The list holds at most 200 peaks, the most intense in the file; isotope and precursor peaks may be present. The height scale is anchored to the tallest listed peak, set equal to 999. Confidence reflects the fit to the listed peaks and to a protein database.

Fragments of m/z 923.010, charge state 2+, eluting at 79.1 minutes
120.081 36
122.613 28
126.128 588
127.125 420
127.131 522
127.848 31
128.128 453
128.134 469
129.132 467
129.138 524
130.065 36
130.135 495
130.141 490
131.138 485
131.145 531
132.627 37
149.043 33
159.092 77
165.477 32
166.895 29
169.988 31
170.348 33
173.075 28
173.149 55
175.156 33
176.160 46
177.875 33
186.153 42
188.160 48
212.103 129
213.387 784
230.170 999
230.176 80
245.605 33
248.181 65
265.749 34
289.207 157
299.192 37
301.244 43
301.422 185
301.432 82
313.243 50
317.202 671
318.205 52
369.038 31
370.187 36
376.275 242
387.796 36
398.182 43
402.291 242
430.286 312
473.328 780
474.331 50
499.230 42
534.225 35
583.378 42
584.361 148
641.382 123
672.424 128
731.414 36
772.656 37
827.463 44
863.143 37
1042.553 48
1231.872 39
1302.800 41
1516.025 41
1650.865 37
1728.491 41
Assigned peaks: 126.128 reporter ion, 127.125 reporter ion, 127.131 reporter ion, 128.128 reporter ion, 128.134 reporter ion, 129.132 reporter ion, 129.138 reporter ion, 130.135 reporter ion, 130.141 reporter ion, 131.138 reporter ion, 131.145 reporter ion, 159.092 W immonium, 212.103 int PN, 230.170 tag ion, 289.207 a(1), 317.202 b(1), 318.205 b(1) isotope, 376.275 y(1), 398.182 int PNW, 402.291 a(2), 430.286 b(2), 473.328 y(2), 474.331 y(2) isotope, 499.230 int PNWT, 583.378 y(3)-H2O, 584.361 y(3)-NH3, 641.382 b(4), 672.424 y(4), 827.463 b(5), 1042.553 b(7)
Best candidate: [TMT6plex]-SLPNWTNMAQPK[TMT6plex]
Match probability: 99%
Close rivals: none
Formula: C77[13C]8H135N19[15N]2O22S
Theoretical neutral mass: 1844.0020 Da
Protein match: Exocyst complex component 4 (Exoc4, O35382)
Observed mass: 1844.005 Da
Stretches of unproven order: P3-N4, T6-N7, A9-Q10

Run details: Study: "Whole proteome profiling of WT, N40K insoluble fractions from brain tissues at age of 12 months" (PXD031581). The biological material was derived from Mus musculus. Digestion enzyme: trypsin. Acquisition details: instrument Q Exactive HF, fragmentation HCD.